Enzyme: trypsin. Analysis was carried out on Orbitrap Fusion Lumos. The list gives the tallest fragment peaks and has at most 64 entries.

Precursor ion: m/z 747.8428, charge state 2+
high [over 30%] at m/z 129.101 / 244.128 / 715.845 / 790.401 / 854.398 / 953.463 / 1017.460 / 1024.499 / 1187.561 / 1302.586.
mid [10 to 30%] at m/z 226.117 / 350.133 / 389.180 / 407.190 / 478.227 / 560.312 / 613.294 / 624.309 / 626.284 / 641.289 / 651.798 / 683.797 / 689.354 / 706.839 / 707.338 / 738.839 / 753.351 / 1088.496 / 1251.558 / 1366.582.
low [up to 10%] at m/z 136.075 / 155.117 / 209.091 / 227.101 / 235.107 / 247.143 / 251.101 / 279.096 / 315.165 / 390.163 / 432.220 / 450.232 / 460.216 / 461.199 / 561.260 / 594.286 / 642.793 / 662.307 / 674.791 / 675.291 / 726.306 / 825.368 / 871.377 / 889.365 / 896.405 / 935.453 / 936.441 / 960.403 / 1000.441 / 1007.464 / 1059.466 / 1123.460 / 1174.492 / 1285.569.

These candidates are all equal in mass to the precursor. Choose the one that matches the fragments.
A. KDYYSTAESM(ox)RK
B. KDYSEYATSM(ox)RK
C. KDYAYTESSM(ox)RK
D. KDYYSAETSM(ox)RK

Answer: C, KDYAYTESSM(ox)RK. How many b and y ions match? 8 for A, 8 for B, 15 for C and 8 for D.

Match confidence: 0.99
Ions assigned: 715.85 is precursor-CH4SO++, 953.46 is y8-CH4SO, 790.40 is y7-CH4SO, 1017.46 is y8, 1024.50 is y9-CH4SO, 854.40 is y7, 1302.59 is y11-CH4SO, 1187.56 is y10-CH4SO, 129.10 is y1-H2O, 244.13 is b2, 407.19 is b3, 478.23 is b4, 1088.50 is y9, 226.12 is b2-H2O, 651.80 is y11-CH4SO++, 683.80 is y11++, 1251.56 is y10, 753.35 is y6, 624.31 is y5, 738.84 is precursor-H2O++, 560.31 is y5-CH4SO, 1366.58 is y11, 689.35 is y6-CH4SO, 641.29 is b5, 350.13 is int DYA, 389.18 is b3-H2O, 613.29 is a5, 626.28 is y10++, 136.08 is imm Y, 594.29 is y10-CH4SO++, 227.10 is b2-NH3, 675.29 is b11++ isotope, 390.16 is b3-NH3, 279.10 is int DY, 674.79 is b11++, 450.23 is a4, 235.11 is int YA, 871.38 is b7, 460.22 is b4-H2O, 251.10 is int DY-CO, 1000.44 is y8-NH3, 461.20 is b4-NH3